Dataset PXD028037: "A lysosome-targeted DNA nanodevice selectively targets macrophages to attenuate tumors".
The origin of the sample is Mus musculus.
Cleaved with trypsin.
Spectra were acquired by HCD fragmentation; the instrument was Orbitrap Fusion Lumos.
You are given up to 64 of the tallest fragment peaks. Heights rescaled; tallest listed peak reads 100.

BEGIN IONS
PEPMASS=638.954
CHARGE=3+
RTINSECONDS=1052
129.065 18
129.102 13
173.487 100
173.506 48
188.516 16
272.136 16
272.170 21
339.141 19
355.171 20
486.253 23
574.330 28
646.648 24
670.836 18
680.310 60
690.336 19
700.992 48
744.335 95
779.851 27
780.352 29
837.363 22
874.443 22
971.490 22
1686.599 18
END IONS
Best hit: AGGGGGAGAGGGC[Carbamidomethyl]GPGGADSSKPR
Certainty: 0.90
Modified residues: carbamidomethylation on C13
Matched intensity: 50%
Backbone bonds with an ion: 8 of 23
Protein's organism: Mus musculus
Precursor neutral mass: 1913.840 Da
Specificity: one end was not made by the enzyme
Order taken from the database: A1-G2, G8-A9, G10-G14, G16-D19, S20-K22, P23-R24
What each peak is:
b(2) 129.065
y(2) 272.170
b(6)-H2O 339.141
y(10) 2+ 486.253
y(5) 574.330
y(15) 2+ 680.310
y(17) 2+ 744.335
y(18) 2+ 779.851
y(18) 2+ isotope 780.352
y(9) 874.443
y(10) 971.490